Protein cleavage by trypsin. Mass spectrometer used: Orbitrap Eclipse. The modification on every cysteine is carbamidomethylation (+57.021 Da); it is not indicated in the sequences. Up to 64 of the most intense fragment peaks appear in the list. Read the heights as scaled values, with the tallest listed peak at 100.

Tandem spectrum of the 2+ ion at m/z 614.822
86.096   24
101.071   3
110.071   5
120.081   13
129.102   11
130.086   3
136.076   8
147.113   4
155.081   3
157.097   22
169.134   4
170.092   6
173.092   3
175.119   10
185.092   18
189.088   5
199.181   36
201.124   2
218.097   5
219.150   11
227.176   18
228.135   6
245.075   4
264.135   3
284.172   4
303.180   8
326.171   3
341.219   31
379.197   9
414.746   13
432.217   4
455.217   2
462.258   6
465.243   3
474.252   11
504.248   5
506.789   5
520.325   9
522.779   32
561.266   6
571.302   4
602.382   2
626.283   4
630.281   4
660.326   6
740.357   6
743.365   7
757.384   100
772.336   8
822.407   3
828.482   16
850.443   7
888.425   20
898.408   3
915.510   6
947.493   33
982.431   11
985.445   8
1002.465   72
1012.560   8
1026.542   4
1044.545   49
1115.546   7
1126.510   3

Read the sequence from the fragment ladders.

Precursor: m/z 614.822; charge: 2+; neutral mass: 1227.629 Da.

We read the y series from the C-terminus, starting from water plus a proton (19.018):
y1 175.119: +156.101 = R
y2 303.180: +128.061 = Q
y3 432.217: +129.037 = E
y4 561.266: +129.049 = E
y5 660.326: +99.060 = V
y6 757.384: +97.058 = P
y7 888.425: +131.041 = M
y8 1002.465: +114.040 = N
y9 1115.546: +113.081 = L/I
Delta (MH+ - last y): 113.09 = L/I

From a start of one proton (1.007), the b ions read from the N-terminal end:
b2 227.176: +226.169 = maybe L/I + L/I
b3 341.219: +114.043 = N

The spectrum is assigned to IINMPVEEQR, calculated mass 1227.628 Da. Note that the steps do not separate L from I.

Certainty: very strong, 99%
Fragment matches: 175.119 = y(1); 303.180 = y(2); 432.217 = y(3); 561.266 = y(4); 660.326 = y(5); 757.384 = y(6); 379.197 = y(6)++; 888.425 = y(7); 1002.465 = y(8); 1115.546 = y(9); 227.176 = b(2); 341.219 = b(3); 740.357 = y(6)-NH3; 985.445 = y(8)-NH3; 199.181 = a(2); 228.135 = internal IN; 326.171 = internal PVE; 455.217 = internal PVEE; 86.096 = imm. L/I; 101.071 = imm. Q